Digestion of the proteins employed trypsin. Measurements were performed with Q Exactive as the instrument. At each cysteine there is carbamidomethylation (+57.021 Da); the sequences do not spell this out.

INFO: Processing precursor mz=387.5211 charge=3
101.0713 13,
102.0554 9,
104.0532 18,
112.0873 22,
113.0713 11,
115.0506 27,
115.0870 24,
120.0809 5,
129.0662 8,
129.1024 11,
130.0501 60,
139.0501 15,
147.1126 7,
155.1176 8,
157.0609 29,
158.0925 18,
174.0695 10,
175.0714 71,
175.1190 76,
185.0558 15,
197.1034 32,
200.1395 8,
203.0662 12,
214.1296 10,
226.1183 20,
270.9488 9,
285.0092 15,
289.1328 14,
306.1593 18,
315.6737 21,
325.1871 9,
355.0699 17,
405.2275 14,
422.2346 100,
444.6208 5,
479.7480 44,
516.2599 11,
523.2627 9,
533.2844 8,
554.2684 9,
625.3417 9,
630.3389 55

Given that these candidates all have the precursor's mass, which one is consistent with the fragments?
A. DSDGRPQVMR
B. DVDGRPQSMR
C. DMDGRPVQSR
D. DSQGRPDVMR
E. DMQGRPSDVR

A, DSDGRPQVMR.

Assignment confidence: 99%
Interpreted peaks: [(175.1190, "y1"), (306.1593, "y2"), (405.2275, "y3"), (533.2844, "y4"), (630.3389, "y5"), (315.6737, "y5^2"), (422.2346, "y7^2"), (479.7480, "y8^2"), (523.2627, "y9^2"), (203.0662, "b2"), (158.0925, "y1-NH3"), (289.1328, "y2-NH3"), (516.2599, "y4-NH3"), (185.0558, "b2-H2O"), (175.0714, "a2"), (214.1296, "int. GR"), (226.1183, "int. PQ"), (325.1871, "int. PQV"), (101.0713, "Imm-Q"), (104.0532, "Imm-M"), (112.0873, "Imm-R-NH3")]